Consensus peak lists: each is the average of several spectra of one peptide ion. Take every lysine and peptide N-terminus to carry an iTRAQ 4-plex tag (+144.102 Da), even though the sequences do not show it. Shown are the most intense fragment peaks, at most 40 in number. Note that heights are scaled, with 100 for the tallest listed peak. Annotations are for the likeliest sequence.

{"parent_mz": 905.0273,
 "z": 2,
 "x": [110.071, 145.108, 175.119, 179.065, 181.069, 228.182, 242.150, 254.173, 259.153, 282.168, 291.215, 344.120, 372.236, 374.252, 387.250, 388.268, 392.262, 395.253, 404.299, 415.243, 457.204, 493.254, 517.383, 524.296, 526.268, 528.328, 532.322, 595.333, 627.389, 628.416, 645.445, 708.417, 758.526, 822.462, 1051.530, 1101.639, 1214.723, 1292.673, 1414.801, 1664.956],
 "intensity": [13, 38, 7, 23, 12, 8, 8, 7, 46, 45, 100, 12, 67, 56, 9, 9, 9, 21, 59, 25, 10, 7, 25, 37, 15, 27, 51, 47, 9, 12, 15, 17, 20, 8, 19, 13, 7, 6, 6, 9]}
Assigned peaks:
- 291.215: y1 +K
- 404.299: y2 +I
- 517.383: y3 +I
- 645.445: y4 +Q
- 758.526: y5 +I
- 1101.639: y8 +NND
- 1214.723: y9 +I
- 1414.801: y11 +EA
- 282.168: b1 +H
- 395.253: b2 +I
- 524.296: b3 +E
- 595.333: b4 +A
- 708.417: b5 +I
- 822.462: b6 +N
- 1051.530: b8 +ND
- 526.268: b8^2
- 1292.673: b10 +IQ
- 628.416: y4-17
- 254.173: a1
- 242.150: internal-IQ
- 344.120: internal-NND
- 457.204: internal-INND
- 110.071: immonium H
- 145.108: intact tag
Best candidate: HIEAINNDIQIIK
ID confidence: confident
PTMs: only the fixed ones
Elemental formula: C75[13C]6H137N21[15N]2O23
Calculated mass: 1808.0400 Da
Explained intensity: 60%
Bond coverage: 11 of 12
Protein: Merozoite surface protein 9 (MSP9, Q8I5D2)
Protein's organism: Plasmodium falciparum

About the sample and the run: organism=Plasmodium falciparum. Fragmentation method: HCD.